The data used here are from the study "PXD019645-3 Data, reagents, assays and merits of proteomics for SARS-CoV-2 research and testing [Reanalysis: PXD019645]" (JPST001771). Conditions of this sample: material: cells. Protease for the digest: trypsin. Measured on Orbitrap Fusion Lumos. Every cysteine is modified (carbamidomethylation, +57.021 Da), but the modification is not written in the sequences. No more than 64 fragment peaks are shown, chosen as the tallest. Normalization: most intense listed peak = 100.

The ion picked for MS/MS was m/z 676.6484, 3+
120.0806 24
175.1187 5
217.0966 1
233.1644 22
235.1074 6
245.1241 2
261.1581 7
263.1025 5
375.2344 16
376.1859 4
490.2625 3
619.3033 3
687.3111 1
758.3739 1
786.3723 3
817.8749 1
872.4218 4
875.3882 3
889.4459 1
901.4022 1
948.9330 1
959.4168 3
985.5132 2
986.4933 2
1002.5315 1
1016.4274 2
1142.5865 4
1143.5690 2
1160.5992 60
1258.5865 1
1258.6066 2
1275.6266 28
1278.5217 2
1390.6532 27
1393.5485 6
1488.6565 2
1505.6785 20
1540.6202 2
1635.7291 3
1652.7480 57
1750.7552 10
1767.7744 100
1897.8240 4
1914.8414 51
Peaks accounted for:
120.0806 imm. F
175.1187 y1+
233.1644 a2+
235.1074 int FD-CO
245.1241 y2-NH3+
261.1581 b2+
263.1025 int FD
375.2344 y3+
376.1859 b3+
490.2625 y4+
619.3033 y5+
687.3111 y12-NH3++
758.3739 y6-NH3+
817.8749 y14-H2O++
872.4218 y7-NH3+
875.3882 b15-NH3++
889.4459 y7+
985.5132 y8-NH3+
1002.5315 y8+
1142.5865 y10-H2O+
1143.5690 y10-NH3+
1160.5992 y10+
1258.6066 y11-NH3+
1275.6266 y11+
1390.6532 y12+
1488.6565 y13-NH3+
1505.6785 y13+
1635.7291 y14-NH3+
1652.7480 y14+
1750.7552 y15-NH3+
1767.7744 y15+
1897.8240 y16-NH3+
1914.8414 y16+
Plausible peptides:
- IFDFDDDGTLNREDLSR (0.99)
Calculated monoisotopic mass: 2026.9232 Da | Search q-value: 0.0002 | Observed mass: 2026.923 Da | Order taken from the database: G8-T9, N11-R12, L15-S16